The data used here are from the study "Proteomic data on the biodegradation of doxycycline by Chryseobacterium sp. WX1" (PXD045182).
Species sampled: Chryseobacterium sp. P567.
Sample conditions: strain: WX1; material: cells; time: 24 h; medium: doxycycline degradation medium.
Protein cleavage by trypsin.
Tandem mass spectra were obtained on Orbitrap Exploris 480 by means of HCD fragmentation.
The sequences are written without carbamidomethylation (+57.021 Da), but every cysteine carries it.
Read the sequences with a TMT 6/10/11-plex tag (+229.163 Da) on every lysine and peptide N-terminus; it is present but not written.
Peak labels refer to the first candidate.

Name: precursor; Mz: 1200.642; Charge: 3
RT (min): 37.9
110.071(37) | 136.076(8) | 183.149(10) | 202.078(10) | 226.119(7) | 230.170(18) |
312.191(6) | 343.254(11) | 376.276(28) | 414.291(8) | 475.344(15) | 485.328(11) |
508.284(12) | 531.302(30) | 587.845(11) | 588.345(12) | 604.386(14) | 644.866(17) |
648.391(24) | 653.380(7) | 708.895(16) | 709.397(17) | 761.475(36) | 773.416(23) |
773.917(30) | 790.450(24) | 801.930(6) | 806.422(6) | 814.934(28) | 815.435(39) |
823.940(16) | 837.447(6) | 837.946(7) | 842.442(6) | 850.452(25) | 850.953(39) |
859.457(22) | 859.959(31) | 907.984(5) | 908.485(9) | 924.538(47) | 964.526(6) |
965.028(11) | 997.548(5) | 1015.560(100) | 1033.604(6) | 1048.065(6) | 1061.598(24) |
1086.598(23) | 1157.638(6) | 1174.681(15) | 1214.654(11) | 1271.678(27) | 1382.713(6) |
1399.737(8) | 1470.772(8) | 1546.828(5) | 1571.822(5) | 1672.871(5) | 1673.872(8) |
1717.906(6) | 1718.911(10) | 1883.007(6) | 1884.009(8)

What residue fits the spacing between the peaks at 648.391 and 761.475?
The observed gap, 113.084, agrees with the residue mass of leucine or isoleucine (L/I), 113.084.

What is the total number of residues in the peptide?
Residue count: 30.

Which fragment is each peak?
m/z 376.276: y(1)
m/z 475.344: y(2)
m/z 604.386: y(3)
m/z 790.450: y(5)
m/z 1015.560: y(7)
m/z 508.284: y(7)++
m/z 1086.598: y(8)
m/z 1157.638: y(9)
m/z 1214.654: y(10)
m/z 1271.678: y(11)
m/z 1399.737: y(12)
m/z 1470.772: y(13)
m/z 1571.822: y(14)
m/z 1672.871: y(15)
m/z 1883.007: y(17)
m/z 343.254: b(1)
m/z 414.291: b(2)
m/z 485.328: b(3)
m/z 648.391: b(4)
m/z 761.475: b(5)
m/z 924.538: b(6)
m/z 1061.598: b(7)
m/z 531.302: b(7)++
m/z 1174.681: b(8)
m/z 587.845: b(8)++
m/z 644.866: b(9)++
m/z 708.895: b(10)++
m/z 773.416: b(11)++
m/z 823.940: b(12)++
m/z 1717.906: b(13)
m/z 859.457: b(13)++
m/z 907.984: b(14)++
m/z 964.526: b(15)++
m/z 997.548: y(7)-H2O
m/z 1382.713: y(12)-NH3
m/z 814.934: b(12)-H2O++
m/z 850.452: b(13)-H2O++
m/z 850.953: b(13)-NH3++
m/z 1033.604: a(7)
m/z 226.119: internal PQ
m/z 312.191: internal PIT
m/z 110.071: immonium H
m/z 136.076: immonium Y
m/z 230.170: intact tag
m/z 588.345: b(8)++ M+1
m/z 709.397: b(10)++ M+1
m/z 773.917: b(11)++ M+1
m/z 815.435: b(12)-H2O++ M+1
m/z 859.959: b(13)++ M+1
m/z 908.485: b(14)++ M+1
m/z 965.028: b(15)++ M+1
m/z 1673.872: y(15) M+1
m/z 1718.911: b(13) M+1
m/z 1884.009: y(17) M+1

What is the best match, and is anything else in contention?
IAAYIYHINQETAPITTAQGGAAPQGEEVK
Certainty: 99%
Other contenders: n/a

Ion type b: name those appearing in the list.
b1, b2, b3, b4, b5, b6, b7, b8, b9, b10, b11, b12, b13, b14 and b15.

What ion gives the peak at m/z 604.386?
Peak at m/z 604.386, assigned y(3): the last 3 residues (EVK), charge 1+.